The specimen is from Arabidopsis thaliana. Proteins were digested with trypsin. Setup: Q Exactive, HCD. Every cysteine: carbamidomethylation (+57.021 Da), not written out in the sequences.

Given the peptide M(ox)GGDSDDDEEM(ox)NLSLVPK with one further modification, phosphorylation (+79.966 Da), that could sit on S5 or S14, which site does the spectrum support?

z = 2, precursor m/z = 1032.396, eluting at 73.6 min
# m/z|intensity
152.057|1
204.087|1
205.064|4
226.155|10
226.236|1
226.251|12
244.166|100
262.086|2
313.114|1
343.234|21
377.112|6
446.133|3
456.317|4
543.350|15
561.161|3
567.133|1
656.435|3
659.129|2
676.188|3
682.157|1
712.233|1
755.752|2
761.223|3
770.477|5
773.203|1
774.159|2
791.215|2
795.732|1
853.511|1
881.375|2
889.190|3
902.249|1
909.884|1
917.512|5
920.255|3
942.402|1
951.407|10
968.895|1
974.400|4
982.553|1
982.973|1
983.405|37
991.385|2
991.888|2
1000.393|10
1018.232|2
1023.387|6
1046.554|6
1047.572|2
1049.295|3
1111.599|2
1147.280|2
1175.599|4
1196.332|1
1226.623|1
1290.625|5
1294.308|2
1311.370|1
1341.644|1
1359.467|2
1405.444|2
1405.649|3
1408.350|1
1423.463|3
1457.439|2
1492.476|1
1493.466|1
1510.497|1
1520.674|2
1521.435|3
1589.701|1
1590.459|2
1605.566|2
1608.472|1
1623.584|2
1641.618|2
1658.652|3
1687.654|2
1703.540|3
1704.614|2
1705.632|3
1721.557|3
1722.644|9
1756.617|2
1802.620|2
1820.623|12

Localization to S5 is in line with y5 at 543.350, y7 at 770.477 and y9 at 1046.554; localization to S14 is not. The site turns out to be S5: M(ox)GGDS(ph)DDDEEM(ox)NLSLVPK.

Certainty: 0.99
Fragment ions:
mz,ion
205.06,b2
226.16,y2-18
244.17,y2
262.09,b3
313.11,b4-64
343.23,y3
377.11,b4
446.13,b5-98
456.32,y4
543.35,y5
561.16,b6-98
656.44,y6
676.19,b7-98
770.48,y7
774.16,b7
791.22,b8-98
853.51,y8-64
881.38,y16-98^2+
889.19,b8
909.88,y17-98^2+
917.51,y8
920.26,b9-98
982.55,y9-64
983.41,prec-98^2+
1000.39,prec-64^2+
1018.23,b9
1023.39,prec-18^2+
1046.55,y9
1049.30,b10-98
1111.60,y10-64
1147.28,b10
1175.60,y10
1196.33,b11-98
1226.62,y11-64
1290.63,y11
1294.31,b11
1341.64,y12-64
1405.65,y12
1408.35,b12
1423.46,b13-98
1457.44,b13-64
1510.50,b14-98
1520.67,y13
1521.44,b13
1589.70,y14-98
1590.46,b14-18
1608.47,b14
1623.58,b15-98
1703.54,b15-18
1721.56,b15
1722.64,b16-98
1756.62,b16-64
1802.62,b16-18
1820.62,b16